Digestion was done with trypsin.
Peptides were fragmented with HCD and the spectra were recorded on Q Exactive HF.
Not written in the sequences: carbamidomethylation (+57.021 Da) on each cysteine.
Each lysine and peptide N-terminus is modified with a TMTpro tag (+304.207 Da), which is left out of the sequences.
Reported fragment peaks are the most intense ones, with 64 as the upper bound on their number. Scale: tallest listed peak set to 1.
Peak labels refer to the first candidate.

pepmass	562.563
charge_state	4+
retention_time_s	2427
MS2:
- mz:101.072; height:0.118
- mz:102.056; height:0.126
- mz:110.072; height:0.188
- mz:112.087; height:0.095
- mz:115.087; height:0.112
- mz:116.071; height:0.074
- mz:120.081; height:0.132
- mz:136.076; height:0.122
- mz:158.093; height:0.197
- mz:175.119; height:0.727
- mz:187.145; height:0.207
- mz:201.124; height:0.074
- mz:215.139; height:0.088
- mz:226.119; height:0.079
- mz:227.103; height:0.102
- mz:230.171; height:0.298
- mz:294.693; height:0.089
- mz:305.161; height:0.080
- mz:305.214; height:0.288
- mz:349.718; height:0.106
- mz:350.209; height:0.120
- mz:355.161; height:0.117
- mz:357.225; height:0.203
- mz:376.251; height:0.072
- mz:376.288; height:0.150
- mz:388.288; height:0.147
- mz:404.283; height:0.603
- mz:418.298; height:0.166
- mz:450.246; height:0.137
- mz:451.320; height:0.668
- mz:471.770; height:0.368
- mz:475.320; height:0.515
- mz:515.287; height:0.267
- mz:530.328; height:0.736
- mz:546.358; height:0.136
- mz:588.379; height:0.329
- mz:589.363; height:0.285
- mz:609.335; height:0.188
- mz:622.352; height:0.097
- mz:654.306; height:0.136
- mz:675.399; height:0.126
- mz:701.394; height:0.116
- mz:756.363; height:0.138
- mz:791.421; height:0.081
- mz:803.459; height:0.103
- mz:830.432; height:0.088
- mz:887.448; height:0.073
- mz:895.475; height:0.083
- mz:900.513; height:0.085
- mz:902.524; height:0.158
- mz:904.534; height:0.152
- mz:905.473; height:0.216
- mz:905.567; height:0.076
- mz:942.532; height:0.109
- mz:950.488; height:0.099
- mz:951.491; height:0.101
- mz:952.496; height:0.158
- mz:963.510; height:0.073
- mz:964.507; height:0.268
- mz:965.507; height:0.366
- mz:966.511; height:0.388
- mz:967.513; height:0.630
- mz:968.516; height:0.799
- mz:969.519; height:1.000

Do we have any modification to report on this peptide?
No modification to report.

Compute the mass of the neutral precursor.
Applying (m/z − 1.00728) × 4 yields 2246.223 Da.

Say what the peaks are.
101.072: Imm-Q | 102.056: Imm-E | 110.072: Imm-H | 294.693: y2++ | 305.214: tag ion | 350.209: y3-NH3++ | 355.161: internal PEQ | 376.288: a1 | 404.283: b1 | 451.320: y1 | 471.770: y5++ | 475.320: b2 | 515.287: y6++ | 588.379: y2 | 589.363: b3 | 622.352: y8++ | 791.421: b5 | 830.432: b6-H2O | 887.448: b7-H2O | 905.473: b7 | 942.532: y5

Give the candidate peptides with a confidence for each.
{"VANSDGGVTLSPEQHK": 0.99}

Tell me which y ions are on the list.
y1, y2, y5, y6 and y8.

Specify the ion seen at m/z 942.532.
That's y5 at m/z 942.532, in other words the last 5 residues (PEQHK), charge 1+.

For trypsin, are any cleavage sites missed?
None.

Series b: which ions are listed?
b1, b2, b3, b5 and b7.